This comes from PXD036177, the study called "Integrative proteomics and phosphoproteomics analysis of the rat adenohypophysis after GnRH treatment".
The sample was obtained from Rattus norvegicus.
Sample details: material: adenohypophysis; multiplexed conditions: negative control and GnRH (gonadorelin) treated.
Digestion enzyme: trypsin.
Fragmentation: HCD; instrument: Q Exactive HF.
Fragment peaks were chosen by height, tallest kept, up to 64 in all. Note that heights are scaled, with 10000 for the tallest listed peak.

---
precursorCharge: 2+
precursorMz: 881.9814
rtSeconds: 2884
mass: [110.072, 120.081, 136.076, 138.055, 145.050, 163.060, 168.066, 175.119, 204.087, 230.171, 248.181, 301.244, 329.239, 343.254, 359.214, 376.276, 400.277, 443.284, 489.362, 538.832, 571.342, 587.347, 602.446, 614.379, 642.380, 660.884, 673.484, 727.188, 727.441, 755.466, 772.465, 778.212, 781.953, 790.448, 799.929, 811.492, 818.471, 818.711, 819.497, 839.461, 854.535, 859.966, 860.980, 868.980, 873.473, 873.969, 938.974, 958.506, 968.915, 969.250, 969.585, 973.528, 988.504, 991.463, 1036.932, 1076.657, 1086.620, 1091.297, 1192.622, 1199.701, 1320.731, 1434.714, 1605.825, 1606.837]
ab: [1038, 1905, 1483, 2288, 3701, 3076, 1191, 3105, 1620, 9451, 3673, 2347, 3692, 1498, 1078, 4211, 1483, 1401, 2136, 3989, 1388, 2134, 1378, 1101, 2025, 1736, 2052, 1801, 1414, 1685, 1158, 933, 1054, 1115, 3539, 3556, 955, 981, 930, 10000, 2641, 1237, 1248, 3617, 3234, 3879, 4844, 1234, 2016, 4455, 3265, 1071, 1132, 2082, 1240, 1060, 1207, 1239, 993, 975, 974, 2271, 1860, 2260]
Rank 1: (+229.16)-VNQAIW(+31.99)LLC(+57.02)TGAR, 90%
Modifications: a TMT 6/10/11-plex tag on the N-terminus, dioxidation on W6 and carbamidomethylation on C9
Calculated mass: 1761.9399 Da
Intensity explained: 28%
Bond coverage: 9 of 12
Species: Rattus norvegicus
Precursor neutral mass: 1761.948 Da
Residues the ladder does not order: C9-A12
Annotation:
| m/z | ion |
|---|---|
| 175.119 | y1 |
| 230.171 | whole tag |
| 301.244 | a1 |
| 329.239 | b1 |
| 443.284 | b2 |
| 571.342 | b3 |
| 642.380 | b4 |
| 755.466 | b5 |
| 873.473 | p-NH3^2+ |
| 873.969 | p-NH3^2+ isotope |
| 973.528 | b6 |
| 991.463 | y8-NH3 |
| 1086.620 | b7 |
| 1192.622 | y10 |
| 1199.701 | b8 |
| 1434.714 | y12 |